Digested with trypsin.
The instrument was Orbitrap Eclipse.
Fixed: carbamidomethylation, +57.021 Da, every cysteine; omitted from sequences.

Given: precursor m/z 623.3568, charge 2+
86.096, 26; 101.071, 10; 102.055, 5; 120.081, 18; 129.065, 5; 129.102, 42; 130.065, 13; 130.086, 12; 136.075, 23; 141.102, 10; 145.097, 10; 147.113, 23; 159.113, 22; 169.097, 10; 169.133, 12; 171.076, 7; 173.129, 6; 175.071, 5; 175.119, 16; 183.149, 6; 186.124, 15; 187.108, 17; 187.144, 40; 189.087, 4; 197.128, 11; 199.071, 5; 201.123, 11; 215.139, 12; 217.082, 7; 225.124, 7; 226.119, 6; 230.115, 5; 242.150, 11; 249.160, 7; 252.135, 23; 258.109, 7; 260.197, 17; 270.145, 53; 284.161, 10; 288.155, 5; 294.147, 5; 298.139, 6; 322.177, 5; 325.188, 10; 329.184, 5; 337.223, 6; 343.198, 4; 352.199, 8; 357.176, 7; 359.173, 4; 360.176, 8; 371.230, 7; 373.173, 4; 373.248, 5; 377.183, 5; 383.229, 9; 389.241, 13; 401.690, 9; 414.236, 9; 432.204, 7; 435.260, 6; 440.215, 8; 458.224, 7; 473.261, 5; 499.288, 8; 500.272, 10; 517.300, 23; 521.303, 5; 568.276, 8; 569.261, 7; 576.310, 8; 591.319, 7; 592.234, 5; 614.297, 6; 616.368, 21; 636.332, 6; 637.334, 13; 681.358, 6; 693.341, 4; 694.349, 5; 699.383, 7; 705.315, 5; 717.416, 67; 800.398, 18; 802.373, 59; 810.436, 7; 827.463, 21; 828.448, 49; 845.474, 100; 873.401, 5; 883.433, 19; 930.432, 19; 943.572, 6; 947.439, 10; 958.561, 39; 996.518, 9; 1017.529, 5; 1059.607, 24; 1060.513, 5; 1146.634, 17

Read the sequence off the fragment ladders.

The precursor at m/z 623.3568, charge 2+, has a neutral mass of 1244.699 Da.

y series, C-terminal end first, starting from the mass of water plus a proton (19.018):
y1 147.113: +128.095 = K
y2 260.197: +113.084 = L/I
y3 389.241: +129.044 = E
y4 517.300: +128.059 = Q
y5 616.368: +99.068 = V
y6 717.416: +101.048 = T
y7 845.474: +128.058 = Q
y8 958.561: +113.087 = L/I
y9 1059.607: +101.046 = T
y10 1146.634: +87.027 = S
Beyond the last y ion, up to the whole peptide (MH+): 99.07 = V

Stepping through the b ions from the N-terminus, beginning from a proton (1.007):
b2 187.108: +186.101 = possibly S + V
b3 288.155: +101.047 = T

The spectrum is assigned to VSTIQTVQELK, calculated mass 1244.698 Da. These steps cannot tell L from I.

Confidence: 0.99
What each peak is: 147.113: y_1 | 260.197: y_2 | 389.241: y_3 | 517.300: y_4 | 616.368: y_5 | 717.416: y_6 | 845.474: y_7 | 958.561: y_8 | 1059.607: y_9 | 1146.634: y_10 | 187.108: b_2 | 288.155: b_3 | 129.102: y_1-H2O | 130.086: y_1-NH3 | 371.230: y_3-H2O | 499.288: y_4-H2O | 500.272: y_4-NH3 | 827.463: y_7-H2O | 828.448: y_7-NH3 | 414.236: y_7-H2O²⁺ | 521.303: y_9-H2O²⁺ | 169.097: b_2-H2O | 270.145: b_3-H2O | 383.229: b_4-H2O | 159.113: a_2 | 171.076: internal ST-H2O | 173.129: internal TV-CO | 187.144: internal TI-CO | 189.087: internal ST | 197.128: internal TI-H2O | 201.123: internal TV | 215.139: internal TI | 230.115: internal QT | 242.150: internal IQ | 258.109: internal QE | 325.188: internal TIQ-H2O | 329.184: internal QTV | 343.198: internal TIQ | 357.176: internal VQE | 458.224: internal TVQE | 86.096: L/I immonium | 101.071: Q immonium | 102.055: E immonium